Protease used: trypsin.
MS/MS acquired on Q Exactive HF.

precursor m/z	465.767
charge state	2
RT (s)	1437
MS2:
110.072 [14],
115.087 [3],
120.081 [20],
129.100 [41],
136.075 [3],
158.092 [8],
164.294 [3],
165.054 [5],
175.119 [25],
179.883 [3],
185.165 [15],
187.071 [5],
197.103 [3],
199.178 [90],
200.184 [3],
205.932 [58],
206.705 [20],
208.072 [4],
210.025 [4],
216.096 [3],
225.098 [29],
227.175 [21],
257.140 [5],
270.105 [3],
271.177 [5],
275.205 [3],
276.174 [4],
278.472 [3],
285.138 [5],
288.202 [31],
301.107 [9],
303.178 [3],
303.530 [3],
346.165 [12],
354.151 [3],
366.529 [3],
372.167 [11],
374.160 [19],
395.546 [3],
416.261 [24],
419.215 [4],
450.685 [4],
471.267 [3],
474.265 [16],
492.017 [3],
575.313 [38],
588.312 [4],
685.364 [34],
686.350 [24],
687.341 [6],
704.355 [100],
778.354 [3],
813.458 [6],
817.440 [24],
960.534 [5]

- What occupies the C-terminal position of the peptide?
  Arginine, R.

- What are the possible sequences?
  LLETGEIR
Probability correct: 99%

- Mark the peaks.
  m/z 704.355: y6
m/z 199.178: a2
m/z 575.313: y5
m/z 288.202: y2
m/z 175.119: y1
m/z 686.350: y6-H2O
m/z 817.440: y7
m/z 227.175: b2
m/z 474.265: y4
m/z 158.092: y1-NH3
m/z 271.177: y2-NH3
m/z 187.071: int. GE

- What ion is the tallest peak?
  The signal at m/z 704.355 is annotated y6: the last 6 residues (ETGEIR), charge 1+.

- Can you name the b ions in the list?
  b2.